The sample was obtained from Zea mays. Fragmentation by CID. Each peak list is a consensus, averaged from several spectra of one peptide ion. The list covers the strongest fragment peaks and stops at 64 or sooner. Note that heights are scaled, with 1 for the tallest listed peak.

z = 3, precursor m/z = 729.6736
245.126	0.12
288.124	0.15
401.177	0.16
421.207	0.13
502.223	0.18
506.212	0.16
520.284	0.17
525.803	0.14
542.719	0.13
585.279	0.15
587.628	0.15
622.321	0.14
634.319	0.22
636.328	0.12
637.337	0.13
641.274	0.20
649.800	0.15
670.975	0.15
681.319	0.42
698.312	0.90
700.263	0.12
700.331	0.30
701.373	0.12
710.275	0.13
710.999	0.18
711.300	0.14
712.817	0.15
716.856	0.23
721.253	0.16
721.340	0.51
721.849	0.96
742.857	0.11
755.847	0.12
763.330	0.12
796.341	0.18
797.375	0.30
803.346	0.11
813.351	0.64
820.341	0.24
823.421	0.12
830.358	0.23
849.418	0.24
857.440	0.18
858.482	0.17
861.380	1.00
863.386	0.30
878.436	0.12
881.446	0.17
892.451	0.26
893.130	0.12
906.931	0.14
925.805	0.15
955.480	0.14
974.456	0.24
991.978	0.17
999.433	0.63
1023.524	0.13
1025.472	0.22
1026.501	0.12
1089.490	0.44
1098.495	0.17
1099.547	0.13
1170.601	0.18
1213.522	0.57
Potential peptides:
1. IPGDEEATWVDLYNVM(+15.99)YR, probability 90%
Molecular formula: C98H143N23O32S; Share of listed intensity explained: 40%; Species: Zea mays
Peaks accounted for: internal WVD 401.177, y_3-CH4SO 421.207, internal TWVD 502.223, internal DLYN 506.212, y_4-CH4SO 520.284, y_5-CH4SO 634.319, b_6 641.274, y_5 698.312, y_6-CH4SO 797.375, b_8 813.351, y_6 861.380, y_7 974.456, b_9 999.433, y_8 1089.490, b_10 1098.495, b_11 1213.522